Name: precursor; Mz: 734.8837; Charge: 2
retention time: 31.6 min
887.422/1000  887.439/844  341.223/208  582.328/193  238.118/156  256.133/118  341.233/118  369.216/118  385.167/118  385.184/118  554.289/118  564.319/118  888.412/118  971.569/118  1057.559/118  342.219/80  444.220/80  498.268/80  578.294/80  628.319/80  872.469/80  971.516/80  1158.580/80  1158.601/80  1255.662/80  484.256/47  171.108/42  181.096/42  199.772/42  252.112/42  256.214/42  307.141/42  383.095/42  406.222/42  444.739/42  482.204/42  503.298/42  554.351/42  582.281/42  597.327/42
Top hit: GGVPTGLPPDATVC(+57.02)K (prob. 90%)
PTMs: carbamidomethylation on C14
Formula: C63H105N17O21S
Theoretical neutral mass: 1467.7392 Da
Cleavages seen: 7 of 14
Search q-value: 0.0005
Measured neutral mass: 1467.753 Da
What each peak is: 238.118 is internal PTG-H2O, 256.133 is internal PTG, 307.141 is y2, 369.216 is internal PTGL, 385.167 is internal PDAT, 406.222 is y3, 444.220 is y8++, 564.319 is b7-H2O, 578.294 is y5, 582.328 is b7, 628.319 is y12++, 887.422 is y8, 888.412 is y8 M+1, 1057.559 is y10, 1158.580 is y11, 1255.662 is y12

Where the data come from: The sample derives from Vitis vinifera. Conditions of this sample: material: leaf apoplastic fluid; extract: apoplastic proteins, methanol/ammonium acetate precipitated, in-gel trypsin digest. Proteolysis was carried out with trypsin. The mass spectrometer used for acquisition was TripleTOF 6600.